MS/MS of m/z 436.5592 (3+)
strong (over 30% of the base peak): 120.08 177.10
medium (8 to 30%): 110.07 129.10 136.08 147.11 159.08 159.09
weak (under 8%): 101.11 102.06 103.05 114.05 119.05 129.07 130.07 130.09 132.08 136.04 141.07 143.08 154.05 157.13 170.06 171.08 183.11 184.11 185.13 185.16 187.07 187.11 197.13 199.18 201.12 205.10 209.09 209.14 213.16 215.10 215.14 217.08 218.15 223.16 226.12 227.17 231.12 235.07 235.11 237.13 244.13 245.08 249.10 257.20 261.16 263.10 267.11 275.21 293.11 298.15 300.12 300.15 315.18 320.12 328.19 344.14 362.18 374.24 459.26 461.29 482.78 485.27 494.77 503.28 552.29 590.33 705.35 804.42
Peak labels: 101.11 is Imm-K | 102.06 is Imm-E | 120.08 is Imm-F | 129.10 is y1-H2O | 130.09 is y1-NH3 | 147.11 is y1 | 157.13 is int AL-CO | 159.08 is int DA-CO | 159.09 is Imm-W | 177.10 is a2 | 185.13 is int AL | 185.16 is int LV-CO | 187.07 is int DA | 187.11 is int VD-CO | 205.10 is b2 | 213.16 is int LV | 215.10 is int VD | 217.08 is int DE-CO | 235.11 is int FD-CO | 245.08 is int DE | 257.20 is y2-H2O | 263.10 is int FD | 275.21 is y2 | 300.15 is int DAL | 315.18 is int WK | 320.12 is b3 | 328.19 is int LVD | 344.14 is int VDE | 459.26 is y7^2 | 461.29 is y3 | 494.77 is y8^2 | 552.29 is y9^2 | 590.33 is y4 | 705.35 is y5 | 804.42 is y6
Proposed peptide: GFDALVDEWKK (99%)
Formula: C61H90N14O18
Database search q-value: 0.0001
Precursor neutral mass: 1306.656 Da
Residues the ladder does not order: G1-F2

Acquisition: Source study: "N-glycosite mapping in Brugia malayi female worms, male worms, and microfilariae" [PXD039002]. This one is from Brugia malayi. Recorded for this sample: material: whole worms; time: adult male; treatment: PNGase F deglycosylation in 18O water; extract: total tryptic peptides (no enrichment). Proteins were digested with trypsin. Instrument of acquisition: Q Exactive.